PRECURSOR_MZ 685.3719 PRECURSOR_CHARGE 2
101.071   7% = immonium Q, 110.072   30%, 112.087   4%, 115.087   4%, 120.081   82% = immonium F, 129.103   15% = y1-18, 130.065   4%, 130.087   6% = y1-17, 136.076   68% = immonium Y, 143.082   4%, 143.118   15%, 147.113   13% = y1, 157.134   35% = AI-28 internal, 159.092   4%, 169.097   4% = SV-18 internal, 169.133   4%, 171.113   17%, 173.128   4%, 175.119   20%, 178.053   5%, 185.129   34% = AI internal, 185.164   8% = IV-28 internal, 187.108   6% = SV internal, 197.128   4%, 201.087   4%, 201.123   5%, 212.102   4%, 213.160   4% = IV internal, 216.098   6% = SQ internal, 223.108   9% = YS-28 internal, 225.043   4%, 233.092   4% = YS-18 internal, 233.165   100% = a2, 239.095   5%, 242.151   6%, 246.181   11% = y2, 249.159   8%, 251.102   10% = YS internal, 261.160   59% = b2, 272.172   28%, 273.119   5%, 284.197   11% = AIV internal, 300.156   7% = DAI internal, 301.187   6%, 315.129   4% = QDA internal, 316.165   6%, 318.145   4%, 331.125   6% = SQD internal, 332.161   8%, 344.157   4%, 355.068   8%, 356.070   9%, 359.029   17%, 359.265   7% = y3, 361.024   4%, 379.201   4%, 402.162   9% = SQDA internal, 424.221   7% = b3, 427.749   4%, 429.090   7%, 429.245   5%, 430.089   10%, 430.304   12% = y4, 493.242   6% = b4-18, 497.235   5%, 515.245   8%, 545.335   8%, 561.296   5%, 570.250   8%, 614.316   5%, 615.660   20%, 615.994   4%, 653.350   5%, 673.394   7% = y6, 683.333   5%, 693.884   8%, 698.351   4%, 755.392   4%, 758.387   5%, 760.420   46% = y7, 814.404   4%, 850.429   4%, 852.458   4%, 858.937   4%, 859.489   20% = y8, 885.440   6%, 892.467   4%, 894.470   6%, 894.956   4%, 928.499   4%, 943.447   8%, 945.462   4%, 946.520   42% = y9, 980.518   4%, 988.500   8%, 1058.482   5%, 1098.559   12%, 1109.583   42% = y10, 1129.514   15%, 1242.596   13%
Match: FLYSVSQDAIVK [99%]
PTMs: none | Error: +0.2 ppm | Matched intensity: 59% | Cleavages seen: 9 of 11 | Neutral mass: 1368.729 Da

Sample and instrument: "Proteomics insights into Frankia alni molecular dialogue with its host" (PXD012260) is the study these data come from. Organism(s): Frankia alni ACN14a. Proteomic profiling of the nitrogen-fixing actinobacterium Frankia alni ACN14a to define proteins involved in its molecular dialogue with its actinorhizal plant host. Experimental condition: strain: ACN14a. Protease used: trypsin. Spectra from Q Exactive.